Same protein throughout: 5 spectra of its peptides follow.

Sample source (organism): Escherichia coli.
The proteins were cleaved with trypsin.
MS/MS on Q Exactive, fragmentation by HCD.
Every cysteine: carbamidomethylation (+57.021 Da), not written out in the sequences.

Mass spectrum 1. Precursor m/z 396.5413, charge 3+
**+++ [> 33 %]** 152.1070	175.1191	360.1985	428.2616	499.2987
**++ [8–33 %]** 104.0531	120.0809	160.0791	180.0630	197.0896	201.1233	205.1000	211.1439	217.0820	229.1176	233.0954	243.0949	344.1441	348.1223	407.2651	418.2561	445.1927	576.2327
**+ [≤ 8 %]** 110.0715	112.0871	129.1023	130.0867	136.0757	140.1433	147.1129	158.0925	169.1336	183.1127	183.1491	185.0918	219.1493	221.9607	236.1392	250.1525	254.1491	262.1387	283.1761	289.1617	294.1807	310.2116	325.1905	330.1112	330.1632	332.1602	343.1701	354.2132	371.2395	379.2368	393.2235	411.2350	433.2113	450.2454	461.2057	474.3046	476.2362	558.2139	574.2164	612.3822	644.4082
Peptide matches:
1. MTDLDLAGK(cr)R (confident, 99%)
Assigned peaks:
175.1191  y1+
371.2395  y2+
428.2616  y3+
499.2987  y4+
250.1525  y4++
612.3822  y5+
233.0954  b2+
348.1223  b3+
461.2057  b4+
576.2327  b5+
158.0925  y1-NH3+
354.2132  y2-NH3+
411.2350  y3-NH3+
330.1112  b3-H2O+
205.1000  a2+
433.2113  a4+
330.1632  internal-TDL
344.1441  internal-DLD
445.1927  internal-TDLD
104.0531  Imm-M
112.0871  Imm-R-NH3

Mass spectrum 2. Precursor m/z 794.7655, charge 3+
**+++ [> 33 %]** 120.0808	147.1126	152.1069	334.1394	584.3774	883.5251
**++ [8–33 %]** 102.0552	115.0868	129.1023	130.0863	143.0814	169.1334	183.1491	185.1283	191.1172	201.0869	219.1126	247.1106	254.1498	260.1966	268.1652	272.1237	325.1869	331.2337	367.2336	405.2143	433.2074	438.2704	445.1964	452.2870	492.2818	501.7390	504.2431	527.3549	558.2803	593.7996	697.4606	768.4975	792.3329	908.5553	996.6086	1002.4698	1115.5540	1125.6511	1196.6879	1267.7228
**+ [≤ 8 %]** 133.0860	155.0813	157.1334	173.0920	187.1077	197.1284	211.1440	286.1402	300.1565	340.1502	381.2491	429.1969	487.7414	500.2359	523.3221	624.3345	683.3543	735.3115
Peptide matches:
1. FADVACAGPLLAAELDALGK(cr)ALK (confident, 99%)
Assigned peaks:
147.1126  y1+
260.1966  y2+
331.2337  y3+
527.3549  y4+
584.3774  y5+
697.4606  y6+
768.4975  y7+
883.5251  y8+
996.6086  y9+
1125.6511  y10+
1196.6879  y11+
1267.7228  y12+
219.1126  b2+
334.1394  b3+
433.2074  b4+
504.2431  b5+
735.3115  b7+
792.3329  b8+
1002.4698  b10+
1115.5540  b11+
129.1023  y1-H2O+
130.0863  y1-NH3+
191.1172  a2+
405.2143  a4+
115.0868  internal-AA-CO
143.0814  internal-AA
155.0813  internal-GP
157.1334  internal-LA-CO
173.0920  internal-AE-CO
183.1491  internal-PL-CO
185.1283  internal-LA
201.0869  internal-AE
211.1440  internal-PL
254.1498  internal-GK(cr)
268.1652  internal-K(cr)A
272.1237  internal-AAE
286.1402  internal-ADV
300.1565  internal-LDA
325.1869  internal-GK(cr)A
367.2336  internal-LGK(cr)
381.2491  internal-K(cr)AL
429.1969  internal-AELD
438.2704  internal-ALGK(cr)
102.0552  Imm-E
120.0808  Imm-F

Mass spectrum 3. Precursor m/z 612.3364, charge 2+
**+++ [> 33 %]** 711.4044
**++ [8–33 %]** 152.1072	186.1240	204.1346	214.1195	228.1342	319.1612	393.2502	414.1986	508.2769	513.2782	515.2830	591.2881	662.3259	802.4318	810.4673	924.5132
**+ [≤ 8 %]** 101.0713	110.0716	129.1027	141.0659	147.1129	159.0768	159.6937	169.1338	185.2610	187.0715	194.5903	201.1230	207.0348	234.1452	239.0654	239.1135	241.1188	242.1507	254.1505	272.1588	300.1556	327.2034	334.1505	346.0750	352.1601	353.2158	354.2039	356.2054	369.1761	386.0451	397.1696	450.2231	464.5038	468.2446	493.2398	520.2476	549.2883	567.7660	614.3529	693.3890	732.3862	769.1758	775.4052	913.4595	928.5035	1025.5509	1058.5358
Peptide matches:
1. ADLNVPVK(cr)DGK (confident, 99%)
Assigned peaks:
147.1129  y1+
204.1346  y2+
319.1612  y3+
515.2830  y4+
614.3529  y5+
711.4044  y6+
356.2054  y6++
810.4673  y7+
924.5132  y8+
187.0715  b2+
300.1556  b3+
414.1986  b4+
129.1027  y1-H2O+
186.1240  y2-H2O+
693.3890  y6-H2O+
397.1696  b4-NH3+
159.0768  a2+
272.1588  a3+
214.1195  internal-NV
228.1342  internal-LN
327.2034  internal-LNV
369.1761  internal-K(cr)DG
393.2502  internal-PVK(cr)
468.2446  internal-VK(cr)DG
508.2769  internal-PVK(cr)D

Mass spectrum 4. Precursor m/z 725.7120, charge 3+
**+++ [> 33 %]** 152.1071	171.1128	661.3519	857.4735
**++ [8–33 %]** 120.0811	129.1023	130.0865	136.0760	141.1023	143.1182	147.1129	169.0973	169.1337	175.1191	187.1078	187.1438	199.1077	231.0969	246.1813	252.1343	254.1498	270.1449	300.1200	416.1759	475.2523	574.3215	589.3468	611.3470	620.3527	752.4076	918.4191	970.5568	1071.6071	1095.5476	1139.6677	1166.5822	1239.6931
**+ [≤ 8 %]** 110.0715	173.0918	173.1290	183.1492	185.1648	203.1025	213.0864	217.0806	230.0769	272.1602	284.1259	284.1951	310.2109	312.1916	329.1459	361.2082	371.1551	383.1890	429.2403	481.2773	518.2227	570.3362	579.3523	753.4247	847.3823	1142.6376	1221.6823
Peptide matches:
1. VATEFSETAPATLK(cr)SVNDVK (confident, 99%)
Assigned peaks:
147.1129  y1+
246.1813  y2+
361.2082  y3+
475.2523  y4+
574.3215  y5+
661.3519  y6+
857.4735  y7+
429.2403  y7++
970.5568  y8+
1071.6071  y9+
1142.6376  y10+
1239.6931  y11+
620.3527  y11++
171.1128  b2+
272.1602  b3+
129.1023  y1-H2O+
130.0865  y1-NH3+
1221.6823  y11-H2O+
611.3470  y11-H2O++
254.1498  b3-H2O+
383.1890  b4-H2O+
847.3823  b8-H2O+
918.4191  b9-H2O+
143.1182  a2+
141.1023  internal-AP-CO
169.0973  internal-AP
173.0918  internal-AT
187.1078  internal-SV
203.1025  internal-TE-CO
213.0864  internal-TE-H2O
217.0806  internal-SE
230.0769  internal-ND
231.0969  internal-TE
252.1343  internal-TAP-H2O
270.1449  internal-TAP
310.2109  internal-LK(cr)
329.1459  internal-VND
416.1759  internal-SVND
579.3523  internal-PATLK(cr)
120.0811  Imm-F

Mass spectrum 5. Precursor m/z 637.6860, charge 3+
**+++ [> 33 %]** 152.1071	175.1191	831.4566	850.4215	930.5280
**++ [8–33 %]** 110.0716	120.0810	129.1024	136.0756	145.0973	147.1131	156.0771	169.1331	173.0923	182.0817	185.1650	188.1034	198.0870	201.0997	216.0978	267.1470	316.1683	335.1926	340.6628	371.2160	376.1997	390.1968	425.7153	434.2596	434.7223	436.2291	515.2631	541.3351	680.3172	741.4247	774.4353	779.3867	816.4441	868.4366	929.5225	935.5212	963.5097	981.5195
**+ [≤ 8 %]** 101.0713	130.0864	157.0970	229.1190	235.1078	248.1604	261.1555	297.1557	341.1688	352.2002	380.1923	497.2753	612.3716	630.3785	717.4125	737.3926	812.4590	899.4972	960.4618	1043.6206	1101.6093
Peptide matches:
1. EPARPM(ox)VAIVGGSK(cr)VSTK (confident, 99%)
Assigned peaks:
147.1131  y1+
248.1604  y2+
335.1926  y3+
434.2596  y4+
630.3785  y5+
717.4125  y6+
774.4353  y7+
831.4566  y8+
930.5280  y9+
1043.6206  y10+
868.4366  b8+
434.7223  b8++
981.5195  b9+
129.1024  y1-H2O+
130.0864  y1-NH3+
612.3716  y5-H2O+
436.2291  b4-H2O+
267.1470  b5-H2O++
680.3172  b6-H2O+
340.6628  b6-H2O++
779.3867  b7-H2O+
390.1968  b7-H2O++
850.4215  b8-H2O+
425.7153  b8-H2O++
963.5097  b9-H2O+
157.0970  internal-VG

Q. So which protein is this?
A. Phosphoglycerate kinase (pgk, Q8XD03).

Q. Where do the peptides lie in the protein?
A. MTDLDLAGKR (6-15), ADLNVPVKDGK (20-30), FADVACAGPLLAAELDALGKALK (157-179), EPARPMVAIVGGSKVSTK (180-197), VATEFSETAPATLKSVNDVK (259-278).

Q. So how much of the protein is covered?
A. Of 387 residues, they cover 82 (21%).